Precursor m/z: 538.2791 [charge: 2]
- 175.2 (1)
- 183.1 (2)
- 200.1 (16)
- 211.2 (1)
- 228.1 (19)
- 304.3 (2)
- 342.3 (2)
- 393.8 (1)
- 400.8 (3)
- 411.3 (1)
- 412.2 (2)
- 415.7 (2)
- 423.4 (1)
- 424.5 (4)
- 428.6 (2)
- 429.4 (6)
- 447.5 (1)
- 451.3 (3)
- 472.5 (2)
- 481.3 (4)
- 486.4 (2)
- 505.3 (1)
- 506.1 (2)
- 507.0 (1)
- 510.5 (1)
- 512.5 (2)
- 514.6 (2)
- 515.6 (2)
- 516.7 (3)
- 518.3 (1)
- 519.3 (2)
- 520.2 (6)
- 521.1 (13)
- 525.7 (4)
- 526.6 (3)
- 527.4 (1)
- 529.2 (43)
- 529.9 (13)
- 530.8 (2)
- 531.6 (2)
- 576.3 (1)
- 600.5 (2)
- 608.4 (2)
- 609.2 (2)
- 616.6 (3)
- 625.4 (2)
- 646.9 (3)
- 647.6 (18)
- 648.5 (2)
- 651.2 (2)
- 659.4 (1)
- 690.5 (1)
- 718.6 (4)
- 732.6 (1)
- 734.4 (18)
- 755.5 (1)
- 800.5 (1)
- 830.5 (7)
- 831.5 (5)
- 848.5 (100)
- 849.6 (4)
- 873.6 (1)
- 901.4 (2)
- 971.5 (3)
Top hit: NINSPVFER
Probability: 99%
PTMs: none; Precursor error: -2.0 ppm; Bond coverage: 6 of 8; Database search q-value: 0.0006; Measured neutral mass: 1074.544 Da; Residues the ladder does not order: P5-V6, E8-R9
Explained peaks: 848.5 is y7+ | 529.2 is precursor-H2O++ | 228.1 is b2+ | 734.4 is y6+ | 647.6 is y5+ | 200.1 is a2+ | 830.5 is y7-H2O+ | 429.4 is b4+ | 849.6 is y7+ M+1 | 481.3 is y8++ | 451.3 is y3+ | 304.3 is y2+ | 342.3 is b3+ | 648.5 is y5+ M+1

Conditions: Taxon: Magallana gigas. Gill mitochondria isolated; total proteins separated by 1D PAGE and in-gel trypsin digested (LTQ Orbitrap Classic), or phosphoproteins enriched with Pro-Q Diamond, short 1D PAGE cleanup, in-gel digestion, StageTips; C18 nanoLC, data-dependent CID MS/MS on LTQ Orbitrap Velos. Recorded for this sample: material: gill mitochondria. Digestion protease: trypsin. Peptides were fragmented with CID. Fragment m/z values are accurate only to about 0.5.